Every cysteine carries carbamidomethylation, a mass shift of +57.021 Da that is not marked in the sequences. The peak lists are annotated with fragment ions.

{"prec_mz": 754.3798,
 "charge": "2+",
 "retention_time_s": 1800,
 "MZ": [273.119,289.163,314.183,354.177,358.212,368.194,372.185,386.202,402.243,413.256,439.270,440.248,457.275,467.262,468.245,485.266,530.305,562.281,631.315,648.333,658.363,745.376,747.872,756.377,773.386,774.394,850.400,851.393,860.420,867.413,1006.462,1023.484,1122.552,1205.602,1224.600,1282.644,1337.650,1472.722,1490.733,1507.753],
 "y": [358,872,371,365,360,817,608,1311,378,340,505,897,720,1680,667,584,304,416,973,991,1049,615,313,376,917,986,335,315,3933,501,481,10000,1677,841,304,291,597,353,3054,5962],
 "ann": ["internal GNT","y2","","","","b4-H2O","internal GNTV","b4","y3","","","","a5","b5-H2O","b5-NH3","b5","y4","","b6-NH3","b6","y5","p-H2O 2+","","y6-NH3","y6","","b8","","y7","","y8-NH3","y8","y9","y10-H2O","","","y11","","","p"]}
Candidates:
1. LGNTVYSDQQLNR [0.99]
Elemental formula: C63H102N20O23; Monoisotopic mass: 1506.7427 Da; Explained intensity: 80%; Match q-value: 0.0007; Termini: one end was not made by the enzyme; Order taken from the database: L1-G2, N3-T4, N12-R13

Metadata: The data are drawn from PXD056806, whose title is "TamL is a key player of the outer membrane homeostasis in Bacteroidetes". Sample organism: Flavobacterium johnsoniae. Sample conditions: medium: CYE medium. Cleaved with trypsin. Instrument: timsTOF Pro.